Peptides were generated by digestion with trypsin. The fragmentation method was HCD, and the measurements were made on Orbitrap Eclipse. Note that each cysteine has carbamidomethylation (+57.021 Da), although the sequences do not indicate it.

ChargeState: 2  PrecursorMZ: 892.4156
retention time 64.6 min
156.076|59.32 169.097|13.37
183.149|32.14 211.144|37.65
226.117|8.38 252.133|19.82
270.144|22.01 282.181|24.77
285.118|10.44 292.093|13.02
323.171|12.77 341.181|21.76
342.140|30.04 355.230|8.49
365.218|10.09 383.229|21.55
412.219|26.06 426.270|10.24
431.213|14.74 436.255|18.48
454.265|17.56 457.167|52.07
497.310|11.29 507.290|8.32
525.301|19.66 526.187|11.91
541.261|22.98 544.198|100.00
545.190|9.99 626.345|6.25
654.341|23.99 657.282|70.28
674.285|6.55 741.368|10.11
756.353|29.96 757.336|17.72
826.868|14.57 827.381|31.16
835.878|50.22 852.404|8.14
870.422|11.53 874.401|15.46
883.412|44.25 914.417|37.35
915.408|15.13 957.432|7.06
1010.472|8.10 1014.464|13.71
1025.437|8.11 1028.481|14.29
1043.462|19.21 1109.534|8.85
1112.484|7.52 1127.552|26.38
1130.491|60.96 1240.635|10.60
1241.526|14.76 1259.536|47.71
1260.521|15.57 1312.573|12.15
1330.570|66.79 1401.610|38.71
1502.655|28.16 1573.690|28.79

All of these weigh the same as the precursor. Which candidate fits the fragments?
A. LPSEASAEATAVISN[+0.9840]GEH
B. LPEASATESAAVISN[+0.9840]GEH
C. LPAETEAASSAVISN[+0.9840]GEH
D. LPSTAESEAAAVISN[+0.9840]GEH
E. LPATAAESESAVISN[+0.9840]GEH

E; LPATAAESESAVISN[+0.9840]GEH. Match counts for b and y ions: 14 for A, 14 for B, 18 for C, 14 for D and 28 for E.

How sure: 99%
Fragment annotation: {"156.08": "y1", "169.10": "int(PA)", "183.15": "a2", "211.14": "b2", "252.13": "int(PAT-H2O)", "270.14": "int(PAT)", "282.18": "b3", "285.12": "y2", "341.18": "int(PATA)", "342.14": "y3", "355.23": "a4", "365.22": "b4-H2O", "383.23": "b4", "412.22": "int(PATAA)", "426.27": "a5", "436.26": "b5-H2O", "454.27": "b5", "457.17": "y4", "497.31": "a6", "507.29": "b6-H2O", "525.30": "b6", "526.19": "y5-H2O", "541.26": "int(PATAAE)", "544.20": "y5", "626.35": "a7", "654.34": "b7", "657.28": "y6", "741.37": "b8", "756.35": "y7", "826.87": "y17-H2O++", "827.38": "y8", "835.88": "y17++", "852.40": "b9-H2O", "870.42": "b9", "883.41": "prec-H2O++", "914.42": "y9", "1010.47": "b11-H2O", "1028.48": "b11", "1043.46": "y10", "1109.53": "b12-H2O", "1112.48": "y11-H2O", "1127.55": "b12", "1130.49": "y11", "1240.64": "b13", "1241.53": "y12-H2O", "1259.54": "y12", "1312.57": "y13-H2O", "1330.57": "y13", "1401.61": "y14", "1502.66": "y15", "1573.69": "y16"}